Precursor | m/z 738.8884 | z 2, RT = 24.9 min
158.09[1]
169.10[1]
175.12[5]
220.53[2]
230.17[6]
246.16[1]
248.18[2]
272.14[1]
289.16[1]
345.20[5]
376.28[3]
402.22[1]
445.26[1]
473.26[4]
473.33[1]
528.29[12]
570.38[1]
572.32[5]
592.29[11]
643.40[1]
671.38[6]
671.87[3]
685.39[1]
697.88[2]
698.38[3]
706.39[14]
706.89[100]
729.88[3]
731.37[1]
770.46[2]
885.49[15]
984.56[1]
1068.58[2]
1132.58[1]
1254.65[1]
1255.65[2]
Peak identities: 175.12: y1 +R | 289.16: y2 +N | 592.29: y5 +VGM(+15.99) | 1132.58: y11 | 345.20: b1 +(+229.16)-D | 402.22: b2 +G | 473.26: b3 +A | 572.32: b4 +V | 770.46: b6 +VV | 885.49: b7 +D | 984.56: b8 +V | 158.09: y1-NH3 | 272.14: y2-NH3 | 528.29: y5-CH4SO | 1068.58: y11-CH4SO | 445.26: a3 | 706.89: precursor-CH4SO²⁺ | 729.88: precursor-H2O²⁺ | 230.17: intact tag
Best match: (+229.16)-DGAVVVDVGM(+15.99)NR (prob. 99%)
Molecular formula: C58[13C]4H106N17[15N]O21S | Precursor mass error: +1.2 ppm | Explained intensity: 80% | Bond coverage: 9 of 11 | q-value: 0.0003 | From protein: Bifunctional protein FolD (folD, A0ABX6NIS6) | Organism: Oceanidesulfovibrio marinus | Neutral mass: 1475.762 Da

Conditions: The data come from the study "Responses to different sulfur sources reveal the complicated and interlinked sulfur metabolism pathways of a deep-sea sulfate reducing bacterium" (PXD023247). Origin (species): Oceanidesulfovibrio marinus. Sample conditions: run type: fraction series; strain: CS1; material: cells. Protease: trypsin. Acquisition: HCD on Q Exactive Plus.